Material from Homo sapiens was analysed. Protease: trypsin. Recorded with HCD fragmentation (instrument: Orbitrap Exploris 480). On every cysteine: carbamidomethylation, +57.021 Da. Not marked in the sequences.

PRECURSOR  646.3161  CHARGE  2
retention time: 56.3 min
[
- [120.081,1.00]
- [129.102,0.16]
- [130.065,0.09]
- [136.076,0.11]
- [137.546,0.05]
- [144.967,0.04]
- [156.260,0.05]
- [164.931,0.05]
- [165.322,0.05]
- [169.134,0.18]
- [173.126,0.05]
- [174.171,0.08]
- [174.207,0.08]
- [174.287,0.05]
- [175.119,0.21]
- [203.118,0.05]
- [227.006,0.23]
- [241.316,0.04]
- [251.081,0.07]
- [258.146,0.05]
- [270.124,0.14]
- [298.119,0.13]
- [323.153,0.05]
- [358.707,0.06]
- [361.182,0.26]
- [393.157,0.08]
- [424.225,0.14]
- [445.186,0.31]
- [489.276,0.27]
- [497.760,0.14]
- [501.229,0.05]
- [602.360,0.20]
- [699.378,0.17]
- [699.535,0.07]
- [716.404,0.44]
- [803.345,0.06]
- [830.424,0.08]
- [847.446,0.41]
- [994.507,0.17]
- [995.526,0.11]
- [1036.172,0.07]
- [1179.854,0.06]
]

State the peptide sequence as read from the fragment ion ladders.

The precursor's neutral mass is 1290.618 Da, given m/z 646.3161 and charge 2+.

Stepping through the y ions from the C-terminus, beginning from water plus a proton (19.018):
y1 175.119: +156.101 = R
y(n) 361.182: +186.063 = a gap, perhaps W, or A + D, or E + G
y(n) 489.276: +128.094 = K
y(n) 602.360: +113.084 = L/I
y(n) 716.404: +114.044 = N
y(n) 847.446: +131.042 = M
y(n) 994.507: +147.061 = F
From the final y ion to the full peptide (MH+): 297.12 = an open gap

Series: b; read from: N-terminus; start: a proton (1.007):
b(n) 298.119: +297.112 = an open gap
b(n) 445.186: +147.067 = F
b(n) 803.345: +358.159 = an open gap

These singly charged ions give only part of the sequence: [297.112 Da]FMNLK[186.063 Da]R. Read L as L or I.

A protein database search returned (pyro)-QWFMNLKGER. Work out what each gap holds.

- (pyro)-QW: calculated 297.111, observed 297.112
- GE: calculated 186.064, observed 186.063
Peptide mass: 1290.618 Da (calculated).

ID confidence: secure
Fragment ions:
120.081 imm. F
175.119 y1
270.124 a2
298.119 b2
358.707 y6^2+
361.182 y3
393.157 FMN internal
424.225 y7^2+
445.186 b3
489.276 y4
497.760 y8^2+
602.360 y5
699.378 y6-NH3
716.404 y6
803.345 b6
830.424 y7-NH3
847.446 y7
994.507 y8